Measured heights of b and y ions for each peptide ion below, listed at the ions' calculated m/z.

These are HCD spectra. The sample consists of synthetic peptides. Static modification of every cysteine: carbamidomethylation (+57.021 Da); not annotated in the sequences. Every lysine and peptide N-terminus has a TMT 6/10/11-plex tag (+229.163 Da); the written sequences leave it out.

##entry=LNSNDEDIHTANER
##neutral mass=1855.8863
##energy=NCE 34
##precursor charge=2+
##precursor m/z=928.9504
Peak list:
840.432  1000 y7
1017.469  850 b7
773.399  470 b5
343.254  450 b1
1084.502  400 y9
175.119  340 y1
1130.553  280 b8
457.297  260 b2
727.348  220 y6
1514.647  220 y13
590.289  190 y5
684.833  150 b10²⁺
634.309  130 b9²⁺
902.442  130 b6
955.459  130 y8
1400.604  130 y12
489.242  120 y4
1267.612  110 b9
841.895  100 b13²⁺
418.204  80 y3
544.329  80 b3
658.372  80 b4
1313.572  80 y11
1199.529  70 y10
1682.782  70 b13
304.162  60 y2
720.352  50 b11²⁺
777.373  50 b12²⁺
1368.659  30 b10
757.827  20 y13²⁺
1553.739  20 b12

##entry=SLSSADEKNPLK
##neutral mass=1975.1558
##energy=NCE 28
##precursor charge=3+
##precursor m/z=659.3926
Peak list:
593.882  1000 y6²⁺
586.413  980 y3
790.414  900 b6
695.883  710 b9²⁺
376.276  650 y1
317.202  410 b1
700.456  320 y4
529.360  310 y5²⁺
638.861  290 b8²⁺
430.286  270 b2
773.946  250 y10²⁺
517.318  210 b3
919.457  210 b7
800.951  190 b11²⁺
830.488  180 y11²⁺
604.350  160 b4
744.409  120 b10²⁺
489.360  110 y2
675.387  110 b5
730.430  110 y9²⁺
1390.758  90 b9
651.395  80 y7²⁺
686.914  80 y8²⁺
1301.783  30 y7
293.710  20 y3²⁺
1186.756  20 y6
1276.715  20 b8
1459.852  10 y9

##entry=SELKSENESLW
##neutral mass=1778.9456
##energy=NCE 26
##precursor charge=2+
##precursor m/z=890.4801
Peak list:
788.435  1000 b10²⁺
731.893  480 b9²⁺
688.377  250 b8²⁺
732.383  140 y10²⁺
566.834  60 b6²⁺
446.245  40 b2
1334.715  40 y9
1463.758  40 y10
623.856  30 b7²⁺
916.587  30 b4
1132.661  30 b6
1221.631  30 y8
1375.747  30 b8
317.202  20 b1
318.181  20 y2
502.313  20 b5²⁺
559.329  20 b3
1246.704  10 b7
1462.779  10 b9

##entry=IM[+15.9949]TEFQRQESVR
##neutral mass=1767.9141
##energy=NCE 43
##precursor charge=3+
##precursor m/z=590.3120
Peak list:
175.119  1000 y1
589.799  530 y9²⁺
361.219  360 y3
343.254  350 b1
618.321  350 y5
525.278  300 y8²⁺
774.422  260 y6
490.262  190 y4
640.323  90 y10²⁺
274.187  80 y2
720.380  70 b4
451.744  60 y7²⁺
591.337  50 b3
387.714  40 y6²⁺
867.448  40 b5
704.858  30 b9²⁺
748.374  30 b10²⁺

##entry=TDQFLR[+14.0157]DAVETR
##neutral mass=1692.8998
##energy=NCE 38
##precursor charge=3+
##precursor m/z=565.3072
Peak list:
276.167  1000 y2
709.878  730 b10²⁺
446.245  380 b2
575.315  350 y5
624.838  350 y10²⁺
175.119  340 y1
574.303  320 b3
560.303  300 b7²⁺
690.342  280 y6
721.372  250 b4
645.356  240 b9²⁺
595.822  220 b8²⁺
560.809  130 y9²⁺
760.401  130 b11²⁺
834.456  90 b5
405.209  60 y3
504.278  60 y4
682.352  50 y11²⁺
331.218  40 b1
502.790  40 b6²⁺
430.733  20 y7²⁺
487.275  20 y8²⁺

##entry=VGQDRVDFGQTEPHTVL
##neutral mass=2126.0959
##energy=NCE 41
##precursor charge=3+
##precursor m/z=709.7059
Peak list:
781.394  1000 b12²⁺
500.275  890 b7²⁺
666.349  760 b10²⁺
716.873  480 b11²⁺
602.320  470 b9²⁺
629.346  220 b4
573.809  210 b8²⁺
329.239  170 b1
695.372  150 y6
393.227  140 b5²⁺
829.920  110 b13²⁺
514.319  80 b3
231.170  60 y2
386.260  60 b2
442.761  40 b6²⁺
999.542  40 b7
566.330  30 y5
1203.632  30 b9
1331.691  30 b10
132.102  20 y1
469.277  20 y4

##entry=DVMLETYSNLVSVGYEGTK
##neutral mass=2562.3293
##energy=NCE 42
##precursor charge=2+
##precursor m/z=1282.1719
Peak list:
345.197  1000 b1
575.306  770 b3
444.266  640 b2
817.433  410 b5
688.390  340 b4
376.276  280 y1
534.345  280 y3
883.472  240 y6
918.480  230 b6
663.387  170 y4
1069.573  120 y8
826.451  80 y5
477.323  70 y2
982.541  70 y7
1282.619  60 b9
1168.641  50 y9
1081.544  40 b7

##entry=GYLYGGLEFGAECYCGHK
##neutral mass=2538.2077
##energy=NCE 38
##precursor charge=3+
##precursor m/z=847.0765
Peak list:
376.276  1000 y1
840.445  710 b6
570.356  470 y3
1082.572  380 b8
730.387  360 y4
563.339  350 b3
953.529  340 b7
726.402  270 b4
513.335  260 y2
783.424  220 b5
893.450  220 y5
450.255  200 b2
257.171  170 y2²⁺
1053.481  110 y6
287.192  80 b1
365.697  80 y4²⁺
527.244  80 y6²⁺
1182.523  80 y7
447.229  70 y5²⁺
1229.640  70 b9
1310.582  70 y9
285.682  60 y3²⁺
591.765  60 y7²⁺